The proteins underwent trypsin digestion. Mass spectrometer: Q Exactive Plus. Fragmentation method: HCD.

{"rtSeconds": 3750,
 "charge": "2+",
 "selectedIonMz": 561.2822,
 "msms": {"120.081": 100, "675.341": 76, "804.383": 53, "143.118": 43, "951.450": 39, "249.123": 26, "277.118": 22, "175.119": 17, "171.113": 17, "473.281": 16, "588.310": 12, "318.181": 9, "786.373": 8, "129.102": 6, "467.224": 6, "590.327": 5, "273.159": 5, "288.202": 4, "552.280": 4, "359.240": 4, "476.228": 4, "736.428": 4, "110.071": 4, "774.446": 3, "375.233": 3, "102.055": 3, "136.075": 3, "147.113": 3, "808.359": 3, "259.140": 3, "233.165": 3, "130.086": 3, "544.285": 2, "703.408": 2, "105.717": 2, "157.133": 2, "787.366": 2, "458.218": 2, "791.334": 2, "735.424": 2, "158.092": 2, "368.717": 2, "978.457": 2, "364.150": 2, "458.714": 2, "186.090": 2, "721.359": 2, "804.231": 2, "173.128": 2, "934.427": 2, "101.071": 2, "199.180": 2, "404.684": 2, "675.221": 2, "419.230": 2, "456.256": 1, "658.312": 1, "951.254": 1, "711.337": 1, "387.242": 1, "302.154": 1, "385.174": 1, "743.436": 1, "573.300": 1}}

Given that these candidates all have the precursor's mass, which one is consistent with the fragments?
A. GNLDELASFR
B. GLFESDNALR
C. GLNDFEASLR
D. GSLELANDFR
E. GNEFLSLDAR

Choice B, GLFESDNALR.

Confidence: 99%
Peak assignments: 102.055 -> immonium E | 120.081 -> immonium F | 143.118 -> a2 | 158.092 -> y1-NH3 | 171.113 -> b2 | 175.119 -> y1 | 249.123 -> int FE-CO | 277.118 -> int FE | 288.202 -> y2 | 318.181 -> b3 | 359.240 -> y3 | 364.150 -> int FES | 456.256 -> y4-NH3 | 467.224 -> y8-H2O++ | 473.281 -> y4 | 476.228 -> y8++ | 552.280 -> precursor-H2O++ | 588.310 -> y5 | 658.312 -> y6-NH3 | 675.341 -> y6 | 786.373 -> y7-H2O | 804.383 -> y7 | 934.427 -> y8-NH3 | 951.450 -> y8
Likely interfering peptide: QAEHAAAEVALNTLSR (3+, m/z 560.96): 375.233 -> y3 | 590.327 -> y5 | 703.408 -> y6 | 774.446 -> y7 | 808.359 -> b8 | 978.457 -> b10